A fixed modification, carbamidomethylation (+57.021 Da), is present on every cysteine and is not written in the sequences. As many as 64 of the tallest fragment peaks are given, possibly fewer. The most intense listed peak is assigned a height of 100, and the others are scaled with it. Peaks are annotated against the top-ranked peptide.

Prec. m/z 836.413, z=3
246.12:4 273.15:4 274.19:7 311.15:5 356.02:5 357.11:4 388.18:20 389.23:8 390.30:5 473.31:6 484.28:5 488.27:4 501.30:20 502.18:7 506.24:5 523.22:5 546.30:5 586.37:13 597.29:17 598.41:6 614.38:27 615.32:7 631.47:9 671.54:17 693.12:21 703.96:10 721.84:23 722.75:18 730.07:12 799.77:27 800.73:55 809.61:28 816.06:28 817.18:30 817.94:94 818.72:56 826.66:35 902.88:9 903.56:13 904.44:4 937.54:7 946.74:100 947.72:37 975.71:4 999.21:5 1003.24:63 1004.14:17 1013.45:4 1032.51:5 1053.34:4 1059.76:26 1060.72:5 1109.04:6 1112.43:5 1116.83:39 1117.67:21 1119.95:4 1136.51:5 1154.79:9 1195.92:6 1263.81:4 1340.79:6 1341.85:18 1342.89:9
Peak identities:
546.30  y(4)
631.47  y(11)++
902.88  y(16)++
946.74  y(17)++ +S
1003.24  y(18)++ +I
1059.76  y(19)++ +L
1116.83  y(20)++ +N
274.19  b(2) +CL
388.18  b(3) +N
501.30  b(4) +L
614.38  b(5) +I
937.54  y(17)-H2O++
484.28  b(4)-NH3
597.29  b(5)-NH3
246.12  a(2)
473.31  a(4)
586.37  a(5)
502.18  b(4) M+1
598.41  b(5)-NH3 M+1
615.32  b(5) M+1
Possible peptides:
- CLNLISDSNINNSSVAEKEEIR with an M+2 precursor [highly likely]
Formula: C102H173N31O40S | Matched intensity: 36% | Bond coverage: 7 of 21 | Protein match: SWI/SNF complex subunit SWI3 (SWI3, P32591) | Protein positions: 743-764 | Observed mass: 2506.217 Da (M+2 peak) | Order not shown by the fragments: C1-L2, D7-N11, N12-K18, E19-R22

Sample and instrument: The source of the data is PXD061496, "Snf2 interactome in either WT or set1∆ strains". This one is from Saccharomyces cerevisiae. Cleavage enzyme: trypsin. The instrument in this experiment was Orbitrap Fusion. Fragment m/z values are accurate only to about 0.5.